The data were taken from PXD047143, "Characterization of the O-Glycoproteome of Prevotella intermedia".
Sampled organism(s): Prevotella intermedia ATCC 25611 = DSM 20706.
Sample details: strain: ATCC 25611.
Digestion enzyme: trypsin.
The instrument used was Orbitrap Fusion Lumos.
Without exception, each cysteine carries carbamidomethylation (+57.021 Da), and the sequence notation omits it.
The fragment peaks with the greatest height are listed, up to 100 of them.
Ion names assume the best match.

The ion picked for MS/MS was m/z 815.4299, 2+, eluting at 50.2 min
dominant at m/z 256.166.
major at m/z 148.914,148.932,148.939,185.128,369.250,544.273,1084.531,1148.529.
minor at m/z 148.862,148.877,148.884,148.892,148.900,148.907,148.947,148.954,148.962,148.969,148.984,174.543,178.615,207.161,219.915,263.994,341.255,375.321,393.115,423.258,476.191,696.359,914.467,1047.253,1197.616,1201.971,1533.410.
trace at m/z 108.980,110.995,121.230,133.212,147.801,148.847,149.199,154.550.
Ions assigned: [(423.258, "y3 +YIK"), (696.359, "y6 +GTD"), (914.467, "y8 +FA"), (1148.529, "y10 +SM[+15.9949]"), (185.128, "b2 +IA"), (256.166, "b3 +A"), (369.250, "b4 +L"), (1084.531, "y10-64"), (1197.616, "y11-64"), (341.255, "a4")]
Best candidate: IAALLSM[+15.9949]FAGTDYIK, secure, 99%
Mods: oxidation on M7
Formula: C75H120N16O22S
Explained intensity: 39%
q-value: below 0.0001
Observed mass: 1628.845 Da